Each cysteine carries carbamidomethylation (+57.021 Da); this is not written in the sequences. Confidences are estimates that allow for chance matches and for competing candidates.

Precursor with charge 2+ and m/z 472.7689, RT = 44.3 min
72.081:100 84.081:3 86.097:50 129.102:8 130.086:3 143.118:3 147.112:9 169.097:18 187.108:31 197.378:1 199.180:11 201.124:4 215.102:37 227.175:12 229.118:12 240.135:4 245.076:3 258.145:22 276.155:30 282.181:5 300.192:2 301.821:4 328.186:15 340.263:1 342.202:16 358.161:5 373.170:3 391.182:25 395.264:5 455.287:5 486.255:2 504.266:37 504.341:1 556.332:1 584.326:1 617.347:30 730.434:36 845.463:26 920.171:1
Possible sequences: {"VDLLLDEK": 0.99}
Theoretical neutral mass: 943.5226 Da; Precursor error: +0.7 ppm; Bonds covered: 7 of 7; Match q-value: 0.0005; Protein match: Aminopeptidase (SMACR_00380, A0A8S8ZP02); Protein positions: 390-397; Protein's organism: Sordaria macrospora; Observed mass: 943.523 Da; Cleavage: one end was not made by the enzyme
Explained peaks: 72.081 (imm(V)), 86.097 (imm(L/I)), 504.266 (y4), 215.102 (b2), 730.434 (y6), 187.108 (a2), 617.347 (y5), 276.155 (y2), 845.463 (y7), 391.182 (y3), 258.145 (y2-18), 342.202 (int. DLL), 328.186 (b3), 227.175 (int. LL), 229.118 (int. DL), 199.180 (int. LL-28), 147.112 (y1), 129.102 (y1-18), 358.161 (int. LDE), 455.287 (int. DLLL), 201.124 (int. DL-28), 84.081 (imm(K-17)), 245.076 (int. DE), 373.170 (y3-18), 130.086 (y1-17), 486.255 (y4-18), 300.192 (a3)

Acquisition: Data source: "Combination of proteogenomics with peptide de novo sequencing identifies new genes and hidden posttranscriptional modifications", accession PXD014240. The sample originates from Sordaria macrospora. Experimental condition: strain: R19027 (wild type); genotype: wild type; genome: PRJNA391581; material: mycelium; time: 7 days; medium: BMM liquid medium; method: trypsin digestion, pH 8. The digest was prepared with trypsin.